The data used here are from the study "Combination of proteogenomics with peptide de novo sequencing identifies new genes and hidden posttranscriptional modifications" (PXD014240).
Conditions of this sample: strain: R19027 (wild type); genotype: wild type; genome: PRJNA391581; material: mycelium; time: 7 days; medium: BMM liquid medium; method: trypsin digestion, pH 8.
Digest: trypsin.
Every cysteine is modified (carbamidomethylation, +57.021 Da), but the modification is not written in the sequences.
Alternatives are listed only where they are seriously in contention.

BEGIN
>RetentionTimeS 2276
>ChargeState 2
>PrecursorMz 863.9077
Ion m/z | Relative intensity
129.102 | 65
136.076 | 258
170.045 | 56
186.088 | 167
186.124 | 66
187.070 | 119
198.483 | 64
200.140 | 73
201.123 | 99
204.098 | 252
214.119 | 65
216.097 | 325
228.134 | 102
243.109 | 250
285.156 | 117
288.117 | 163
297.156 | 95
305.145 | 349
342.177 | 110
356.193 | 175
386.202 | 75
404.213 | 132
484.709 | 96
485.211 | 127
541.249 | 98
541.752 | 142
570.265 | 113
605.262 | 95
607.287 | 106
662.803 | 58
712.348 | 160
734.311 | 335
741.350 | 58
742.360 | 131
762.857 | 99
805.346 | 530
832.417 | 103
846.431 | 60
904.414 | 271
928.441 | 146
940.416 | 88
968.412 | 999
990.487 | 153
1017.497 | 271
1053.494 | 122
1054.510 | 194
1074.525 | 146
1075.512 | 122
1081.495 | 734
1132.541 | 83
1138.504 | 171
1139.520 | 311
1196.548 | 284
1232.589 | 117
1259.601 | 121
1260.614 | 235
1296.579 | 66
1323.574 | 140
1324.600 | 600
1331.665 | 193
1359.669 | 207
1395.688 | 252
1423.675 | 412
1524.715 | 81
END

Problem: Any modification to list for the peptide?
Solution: Yes, it bears oxidation on M1.

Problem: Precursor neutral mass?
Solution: Neutral mass: 1725.801 Da; formula: (m/z − 1.00728) × 2.

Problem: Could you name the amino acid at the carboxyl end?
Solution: Alanine, i.e. A.

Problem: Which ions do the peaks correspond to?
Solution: 204.098: y2 +NA, 305.145: y3 +T, 404.213: y4 +V, 1423.675: y14, 605.262: b5, 734.311: b6 +E, 805.346: b7 +A, 968.412: b8 +Y, 484.709: b8²⁺, 1081.495: b9 +L, 541.249: b9²⁺, 1138.504: b10 +G, 186.088: y2-H2O, 187.070: y2-NH3, 288.117: y3-NH3, 386.202: y4-H2O, 741.350: b7-CH4SO, 904.414: b8-CH4SO, 1017.497: b9-CH4SO, 1074.525: b10-CH4SO, 1259.601: b12-CH4SO, 940.416: a8, 1053.494: a9, 200.140: internal-QV-CO, 201.123: internal-VT, 216.097: internal-TN, 228.134: internal-QV, 243.109: internal-GGQ, 285.156: internal-GQV, 342.177: internal-GGQV, 356.193: internal-LGGQ, 136.076: imm(Y)

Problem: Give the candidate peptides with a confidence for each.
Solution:
- M[Oxidation]RETAEAYLGGQVTNA [firm]

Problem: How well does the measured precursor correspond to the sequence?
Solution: By calculation the m/z is 863.9069, which means an error of +1.0 ppm.

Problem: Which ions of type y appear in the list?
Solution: y2, y3, y4 and y14.